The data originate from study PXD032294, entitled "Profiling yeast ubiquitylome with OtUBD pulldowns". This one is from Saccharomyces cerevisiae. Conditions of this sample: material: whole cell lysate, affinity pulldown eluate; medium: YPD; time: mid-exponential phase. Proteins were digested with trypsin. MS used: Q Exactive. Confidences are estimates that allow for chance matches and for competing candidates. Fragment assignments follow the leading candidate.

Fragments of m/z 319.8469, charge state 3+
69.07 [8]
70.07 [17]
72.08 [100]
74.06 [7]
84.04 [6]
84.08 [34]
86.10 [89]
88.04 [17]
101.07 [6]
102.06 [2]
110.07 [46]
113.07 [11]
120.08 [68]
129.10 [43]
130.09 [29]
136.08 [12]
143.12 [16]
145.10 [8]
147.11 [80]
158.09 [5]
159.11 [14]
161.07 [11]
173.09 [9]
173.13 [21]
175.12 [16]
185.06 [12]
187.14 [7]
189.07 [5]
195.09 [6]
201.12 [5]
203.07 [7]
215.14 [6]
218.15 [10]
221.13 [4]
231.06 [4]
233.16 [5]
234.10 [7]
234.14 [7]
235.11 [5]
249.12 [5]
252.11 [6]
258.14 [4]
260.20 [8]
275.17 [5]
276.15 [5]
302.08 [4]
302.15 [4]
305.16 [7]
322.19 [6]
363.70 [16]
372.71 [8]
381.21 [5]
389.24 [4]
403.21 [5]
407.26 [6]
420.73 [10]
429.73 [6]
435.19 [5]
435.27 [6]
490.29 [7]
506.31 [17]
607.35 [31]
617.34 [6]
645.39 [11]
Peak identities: y(1) +R = 175.12; y(2) +F = 322.19; y(3) +I = 435.27; y(4) +A = 506.31; y(5) +T = 607.35; y(6)(2+) +H = 372.71; y(8)(2+) +GG = 429.73; y(1)-17 = 158.09; y(2)-17 = 305.16; y(6)-18(2+) = 363.70; y(8)-18(2+) = 420.73; a(2) = 129.10; TA-28 internal = 145.10; TA internal = 173.09; GH internal = 195.09; GGH internal = 252.11; V immonium = 72.08; T immonium = 74.06; L/I immonium = 86.10; H immonium = 110.07; F immonium = 120.08
Proposed peptide: VGGHTAIFR - 0.99
Mods: none
Share of listed intensity explained: 53%
Bond coverage: 7 of 8
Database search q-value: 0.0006
Protein: Inositol hexakisphosphate kinase 1 (KCS1, Q12494)
Protein positions: 335-343
Protein's organism: Saccharomyces cerevisiae
Precursor neutral mass: 956.519 Da